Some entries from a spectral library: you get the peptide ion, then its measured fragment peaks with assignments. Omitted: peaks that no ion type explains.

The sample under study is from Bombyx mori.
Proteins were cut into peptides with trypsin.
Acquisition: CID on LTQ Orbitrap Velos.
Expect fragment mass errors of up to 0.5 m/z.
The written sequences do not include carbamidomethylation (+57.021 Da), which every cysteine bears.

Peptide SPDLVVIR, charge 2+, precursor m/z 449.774
157.19	9	a2 or y1-H2O
175.10	8	y1
185.12	12	b2
282.20	5	b3-H2O
288.31	15	y2
300.24	28	b3 or y5++
385.30	12	a4
387.37	67	y3
388.35	12	y3 isotope
395.32	7	b4-H2O
406.45	11	y7++
413.29	42	b4
414.27	7	b4 isotope
484.34	7	a5
486.41	100	y4
487.41	16	y4 isotope
494.39	4	b5-H2O
512.32	35	b5
513.30	5	b5 isotope
593.36	3	b6-H2O
599.50	25	y5
600.45	5	y5 isotope
611.41	10	b6
714.53	56	y6
715.51	16	y6 isotope
724.44	9	b7
Estimated confidence: 99%

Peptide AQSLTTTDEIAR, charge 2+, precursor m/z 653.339
200.23	9	b2
246.28	12	y2
269.36	8	b3-H2O
382.43	26	b4-H2O
488.46	9	y4
501.32	12	b5
584.53	8	b6-H2O
603.51	29	y5
704.60	18	y6
705.68	7	y6 isotope
805.67	42	y7
906.60	88	y8
907.63	35	y8 isotope
1019.75	30	y9
1088.76	16	y10-H2O
1106.83	100	y10
1107.81	24	y10 isotope
Estimated confidence: 99%

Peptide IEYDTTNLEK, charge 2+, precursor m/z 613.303
215.20	16	a2
243.17	51	b2
389.40	2	y3
521.30	6	b4
705.54	9	y6
820.48	22	y7
821.52	7	y7 isotope
932.61	2	b8-H2O
965.63	6	y8-H2O
983.51	100	y8
984.55	57	y8 isotope
1112.61	8	y9
1113.75	4	y9 isotope
Estimated confidence: 99%

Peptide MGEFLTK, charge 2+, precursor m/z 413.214
161.19	4	a2
189.22	8	b2
248.25	7	y2
318.34	4	b3
319.28	5	y5++
508.51	6	y4
637.50	25	y5
638.50	5	y5 isotope
694.51	100	y6
695.45	48	y6 isotope
Estimated confidence: 85%

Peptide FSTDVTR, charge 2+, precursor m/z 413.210
175.26	2	y1
207.17	27	a2
217.17	3	b2-H2O
235.15	41	b2
276.23	5	y2
287.32	20	y5-H2O++
318.30	9	b3-H2O
375.35	10	y3
376.39	2	y3 isotope
404.26	18	precursor-H2O++
451.28	6	b4
490.39	14	y4
491.42	1	y4 isotope
550.35	3	b5
573.39	5	y5-H2O
591.44	100	y5
592.39	12	y5 isotope
678.50	17	y6
679.45	2	y6 isotope
Estimated confidence: 99%